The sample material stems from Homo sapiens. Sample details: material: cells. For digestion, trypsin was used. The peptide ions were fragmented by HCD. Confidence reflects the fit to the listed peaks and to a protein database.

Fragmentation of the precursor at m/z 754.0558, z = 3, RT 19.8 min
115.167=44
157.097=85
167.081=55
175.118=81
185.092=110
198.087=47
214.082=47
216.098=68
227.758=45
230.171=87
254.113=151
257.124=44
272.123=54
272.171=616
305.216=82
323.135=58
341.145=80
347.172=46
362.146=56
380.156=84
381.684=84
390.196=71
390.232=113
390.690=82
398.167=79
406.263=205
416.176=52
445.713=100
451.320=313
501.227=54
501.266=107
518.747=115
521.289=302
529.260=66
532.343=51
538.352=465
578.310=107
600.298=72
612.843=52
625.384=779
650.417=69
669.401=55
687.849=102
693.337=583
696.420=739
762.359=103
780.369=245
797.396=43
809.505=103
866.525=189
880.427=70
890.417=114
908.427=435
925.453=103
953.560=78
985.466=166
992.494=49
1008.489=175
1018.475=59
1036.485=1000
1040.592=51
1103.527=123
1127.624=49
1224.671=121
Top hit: (tmtpro)-TN(deam)GDSQQPSSSGLASSK(tmtpro) (confidence 99%)
Mods: a TMTpro tag on the N-terminus, deamidation on N2 and a TMTpro tag on K17 | Calculated monoisotopic mass: 2259.1476 Da | Matched intensity: 71% | Bonds covered: 16 of 16 | Protein: Nuclear pore complex protein Nup50 (NUP50, Q9UKX7) | Organism: Homo sapiens | Order not shown by the fragments: none
Peak identities: 157.097 (internal PS-CO); 167.081 (internal PS-H2O); 185.092 (internal PS); 198.087 (internal SQ-H2O); 216.098 (internal SQ); 254.113 (internal PSS-H2O); 257.124 (internal QQ); 272.123 (internal PSS); 305.216 (intact tag); 406.263 (b(1)); 416.176 (internal PSSSG); 451.320 (y(1)); 521.289 (b(2)); 529.260 (internal PSSSGL); 538.352 (y(2)); 578.310 (b(3)); 612.843 (y(10)(2+)); 625.384 (y(3)); 693.337 (b(4)); 696.420 (y(4)); 762.359 (b(5)-H2O); 780.369 (b(5)); 809.505 (y(5)); 866.525 (y(6)); 880.427 (a(6)); 890.417 (b(6)-H2O); 908.427 (b(6)); 953.560 (y(7)); 1008.489 (a(7)); 1018.475 (b(7)-H2O); 1036.485 (b(7)); 1040.592 (y(8)); 1127.624 (y(9)); 1224.671 (y(10))